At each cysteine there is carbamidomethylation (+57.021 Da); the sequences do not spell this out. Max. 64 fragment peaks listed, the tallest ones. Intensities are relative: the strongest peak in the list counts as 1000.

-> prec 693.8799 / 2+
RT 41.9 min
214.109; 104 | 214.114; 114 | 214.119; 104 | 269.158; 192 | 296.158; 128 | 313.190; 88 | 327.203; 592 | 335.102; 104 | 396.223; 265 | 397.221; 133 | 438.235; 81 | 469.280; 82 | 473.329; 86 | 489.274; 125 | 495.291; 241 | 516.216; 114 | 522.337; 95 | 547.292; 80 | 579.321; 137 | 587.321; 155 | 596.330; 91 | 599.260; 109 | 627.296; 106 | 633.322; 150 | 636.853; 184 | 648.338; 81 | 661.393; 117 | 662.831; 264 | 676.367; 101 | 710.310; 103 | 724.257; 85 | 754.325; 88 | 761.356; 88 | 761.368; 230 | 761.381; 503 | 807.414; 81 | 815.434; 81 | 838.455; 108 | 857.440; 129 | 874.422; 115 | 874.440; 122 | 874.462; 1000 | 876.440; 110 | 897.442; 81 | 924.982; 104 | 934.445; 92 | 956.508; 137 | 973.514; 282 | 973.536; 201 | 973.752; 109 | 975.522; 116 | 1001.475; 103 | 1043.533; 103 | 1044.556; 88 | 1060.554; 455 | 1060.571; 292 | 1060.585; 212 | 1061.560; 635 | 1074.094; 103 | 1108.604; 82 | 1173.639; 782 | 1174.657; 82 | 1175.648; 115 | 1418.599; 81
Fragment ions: 214.119 b2; 327.203 b3; 396.223 b4-H2O; 489.274 y4; 495.291 b5-H2O; 587.321 y11++; 636.853 y12++; 761.381 y7; 857.440 y8-NH3; 874.462 y8; 956.508 y9-NH3; 973.536 y9; 1043.533 y10-NH3; 1060.571 y10; 1173.639 y11
Possible peptides: {"NVLSVINTGDQVK": "99%"}
PTMs: none; Calculated monoisotopic mass: 1385.7514 Da; Precursor error: -4.5 ppm; Explained intensity: 43%; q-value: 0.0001; Protein's organism: Candidatus Lokiarchaeum; Neutral mass: 1385.745 Da

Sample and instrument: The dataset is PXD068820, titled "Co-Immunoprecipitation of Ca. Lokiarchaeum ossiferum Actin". Species of origin: Candidatus Lokiarchaeum ossiferum. Conditions of this sample: material: formaldehyde-crosslinked cell lysate; treatment: anti-Lokiactin antibody pull-down; extract: immunoprecipitation, on-bead digest. The digesting enzyme was trypsin. Instrument used: timsTOF HT.